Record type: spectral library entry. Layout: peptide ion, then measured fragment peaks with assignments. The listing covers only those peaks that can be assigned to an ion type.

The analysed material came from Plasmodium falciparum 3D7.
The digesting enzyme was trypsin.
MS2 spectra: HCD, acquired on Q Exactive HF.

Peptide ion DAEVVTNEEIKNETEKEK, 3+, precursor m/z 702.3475
```
m/z 147.113 (12) = y1
m/z 159.076 (100) = a2
m/z 171.149 (12) = int VV-CO
m/z 173.128 (6) = int VT-CO
m/z 183.113 (13) = int VT-H2O
m/z 187.071 (99) = b2
m/z 199.143 (7) = int VV
m/z 201.087 (7) = int AE
m/z 201.123 (29) = int VT
m/z 211.107 (4) = int EV-H2O
m/z 216.098 (21) = int TN
m/z 226.083 (7) = int NE-H2O
m/z 229.118 (15) = int EV
m/z 244.093 (21) = int NE
m/z 258.144 (16) = y2-H2O
m/z 259.091 (8) = int EE
m/z 276.154 (12) = y2
m/z 288.120 (5) = a3
m/z 298.103 (5) = b3-H2O
m/z 300.154 (5) = int AEV
m/z 316.114 (77) = b3
m/z 345.139 (16) = int TNE
m/z 373.135 (14) = int NEE
m/z 387.188 (5) = a4
m/z 404.249 (10) = y3
m/z 415.181 (10) = b4
m/z 444.211 (4) = int VTNE
m/z 474.182 (15) = int TNEE
m/z 533.292 (5) = y4
m/z 634.338 (13) = y5
m/z 745.868 (6) = y12++
m/z 746.362 (7) = y6-NH3
m/z 763.379 (6) = y6
m/z 787.884 (8) = y13-NH3++
m/z 796.395 (24) = y13++
m/z 845.931 (16) = y14++
m/z 859.416 (5) = y7-H2O
m/z 860.397 (9) = y7-NH3
m/z 877.428 (19) = y7
m/z 1005.520 (28) = y8
m/z 1118.608 (20) = y9
m/z 1247.642 (9) = y10
m/z 1376.676 (7) = y11
m/z 1490.717 (6) = y12
```
Conf.: very strong, 99%

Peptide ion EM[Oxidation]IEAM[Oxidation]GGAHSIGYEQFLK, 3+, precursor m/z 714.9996
```
m/z 213.087 (35) = b2-CH4SO
m/z 242.186 (6) = y2-H2O
m/z 259.074 (100) = b2-H2O
m/z 260.197 (40) = y2
m/z 268.165 (7) = y4++
m/z 277.085 (32) = b2
m/z 314.170 (10) = int IEA
m/z 338.182 (15) = int HSI
m/z 372.159 (15) = b3-H2O
m/z 407.264 (21) = y3
m/z 535.326 (8) = y4
m/z 611.314 (10) = y10++
m/z 664.366 (7) = y5
m/z 703.855 (9) = y13++
m/z 884.450 (35) = y7
m/z 1084.565 (30) = y9
m/z 1221.616 (14) = y10
```
Conf.: very strong, 99%